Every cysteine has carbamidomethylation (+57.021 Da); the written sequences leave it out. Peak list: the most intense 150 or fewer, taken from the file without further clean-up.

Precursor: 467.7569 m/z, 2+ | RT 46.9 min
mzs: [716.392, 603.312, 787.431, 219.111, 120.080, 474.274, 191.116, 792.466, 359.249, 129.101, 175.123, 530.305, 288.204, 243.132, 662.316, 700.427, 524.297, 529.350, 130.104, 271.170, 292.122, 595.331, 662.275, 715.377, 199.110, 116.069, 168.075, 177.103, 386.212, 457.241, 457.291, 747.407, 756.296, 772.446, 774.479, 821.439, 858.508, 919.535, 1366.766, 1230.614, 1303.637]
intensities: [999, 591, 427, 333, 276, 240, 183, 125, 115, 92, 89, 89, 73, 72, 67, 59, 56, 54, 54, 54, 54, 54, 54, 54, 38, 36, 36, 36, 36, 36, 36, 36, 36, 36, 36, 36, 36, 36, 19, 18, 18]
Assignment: FAIEDALR
Chance of being right: 90%
Precursor mass error: +7.8 ppm
Matched intensity: 67%
Order not fixed by the main ion series: D5-A6, L7-R8
Fragment ions: y(6) = 716.392 | y(5) = 603.312 | y(7) = 787.431 | b(2) = 219.111 | immonium F = 120.080 | y(4) = 474.274 | a(2) = 191.116 | y(2) = 288.204 | internal IE = 243.132 | y(4)-NH3 = 457.241

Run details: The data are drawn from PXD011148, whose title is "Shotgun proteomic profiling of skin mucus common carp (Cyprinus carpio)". The analysed material came from Cyprinus carpio. Conditions of this sample: material: skin mucus; treatment: non-exposed control; group: non-exposed control. The protease used was trypsin. Mass spectrometer: TripleTOF 5600.